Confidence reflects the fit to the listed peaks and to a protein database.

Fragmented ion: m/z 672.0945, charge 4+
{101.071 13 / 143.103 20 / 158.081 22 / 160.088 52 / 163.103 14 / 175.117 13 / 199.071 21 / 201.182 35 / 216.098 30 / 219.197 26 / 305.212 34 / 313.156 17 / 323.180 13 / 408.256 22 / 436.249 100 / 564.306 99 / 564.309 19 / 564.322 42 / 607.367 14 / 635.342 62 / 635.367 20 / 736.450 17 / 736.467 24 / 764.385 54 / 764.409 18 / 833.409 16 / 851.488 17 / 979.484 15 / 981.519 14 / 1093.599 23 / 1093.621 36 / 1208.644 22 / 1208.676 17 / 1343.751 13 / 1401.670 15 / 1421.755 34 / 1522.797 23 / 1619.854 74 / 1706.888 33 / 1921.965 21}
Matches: {"[iTRAQ8plex]-MQAESQSPTNVDLEDK[iTRAQ8plex]ER": 0.99}
Chemical formula: C97[13C]14H185N31[15N]2O41S | Mass error: -1.8 ppm | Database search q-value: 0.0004 | Protein match: 182 kDa tankyrase-1-binding protein (Tnks1bp1, P58871) | Taxon: Mus musculus | Order not shown by the fragments: S5-Q6, N10-V11, L13-E14, K16-E17
Annotation: 436.249 b_1, 1619.854 y_11, 635.342 b_3, 764.385 b_4, 1093.621 y_6, 305.212 whole tag, 1421.755 y_9, 1706.888 y_12, 216.098 int SQ, 736.467 y_3, 1522.797 y_10, 408.256 a_1, 1208.644 y_7, 1921.965 y_14, 564.309 b_2, 851.488 y_4, 833.409 b_5-H2O, 979.484 b_6, 101.071 imm. Q, 175.117 y_1

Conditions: The origin of the sample is Mus musculus. The sample: material: cultured fibroblast cells; time: 24 h treatment; medium: DMEM with 10% fetal bovine serum; mixed in run: normal NIH-3T3 and Ras-transformed NIH-3T3 cells treated with vehicle (DMSO), geldanamycin, PU-H71 or pochoxime A. Digested with trypsin. Instrument for these spectra: TripleTOF 5600.